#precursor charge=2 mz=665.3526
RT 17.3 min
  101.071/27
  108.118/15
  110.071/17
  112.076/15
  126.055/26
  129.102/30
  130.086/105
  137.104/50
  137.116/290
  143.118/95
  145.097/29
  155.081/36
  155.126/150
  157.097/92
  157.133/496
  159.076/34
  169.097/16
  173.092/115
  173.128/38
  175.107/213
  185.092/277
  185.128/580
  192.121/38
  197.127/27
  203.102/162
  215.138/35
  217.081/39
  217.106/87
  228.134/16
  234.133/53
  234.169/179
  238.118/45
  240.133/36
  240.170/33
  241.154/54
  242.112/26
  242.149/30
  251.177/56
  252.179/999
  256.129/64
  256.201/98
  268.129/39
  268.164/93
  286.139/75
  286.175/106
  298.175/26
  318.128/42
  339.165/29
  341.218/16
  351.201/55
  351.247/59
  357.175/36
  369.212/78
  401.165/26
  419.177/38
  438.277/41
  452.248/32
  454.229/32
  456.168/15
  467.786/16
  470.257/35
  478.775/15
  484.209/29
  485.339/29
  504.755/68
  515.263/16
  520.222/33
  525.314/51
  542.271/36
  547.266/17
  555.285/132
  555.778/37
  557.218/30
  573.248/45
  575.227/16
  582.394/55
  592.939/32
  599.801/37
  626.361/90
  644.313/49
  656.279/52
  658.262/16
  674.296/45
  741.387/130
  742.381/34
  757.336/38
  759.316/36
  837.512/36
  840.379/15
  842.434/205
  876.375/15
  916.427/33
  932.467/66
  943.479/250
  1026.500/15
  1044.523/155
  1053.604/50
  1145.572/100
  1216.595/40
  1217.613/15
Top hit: LATTTTDTSSVPK(+8.01) 0.99
Chemical formula: C49[13C]6H96N12[15N]2O23; Mass error: -0.6 ppm; Explained intensity: 65%; Bonds covered: 12 of 12; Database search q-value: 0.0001; Protein match: PR domain zinc finger protein 15 (PRDM15, P57071); Protein's organism: Homo sapiens; Measured neutral mass: 1328.691 Da; Residues whose order the peaks leave open: none
Explained peaks: 155.13 -> y1; 252.18 -> y2; 351.25 -> y3; 438.28 -> y4; 525.31 -> y5; 626.36 -> y6; 741.39 -> y7; 842.43 -> y8; 943.48 -> y9; 1044.52 -> y10; 1145.57 -> y11; 1216.60 -> y12; 185.13 -> b2; 286.18 -> b3; 137.12 -> y1-H2O; 234.17 -> y2-H2O; 599.80 -> y12-H2O++; 268.16 -> b3-H2O; 369.21 -> b4-H2O; 470.26 -> b5-H2O; 157.13 -> a2; 145.10 -> int(AT-CO); 155.08 -> int(AT-H2O); 173.09 -> int(AT); 175.11 -> int(TT-CO); 185.09 -> int(TT-H2O); 197.13 -> int(VP); 203.10 -> int(TT); 217.08 -> int(TD); 318.13 -> int(TTD); 419.18 -> int(TTTD)

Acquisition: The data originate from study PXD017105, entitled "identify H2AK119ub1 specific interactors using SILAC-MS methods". Species: Homo sapiens. The sample: strain: HEK293T; material: nuclear extract pull-down; extract: mononucleosome pull-down, in-gel digest; bait: H2AK119ub1 mononucleosome and unmodified H2A mononucleosome mixed. Enzyme: trypsin. MS/MS on Q Exactive, fragmentation by HCD.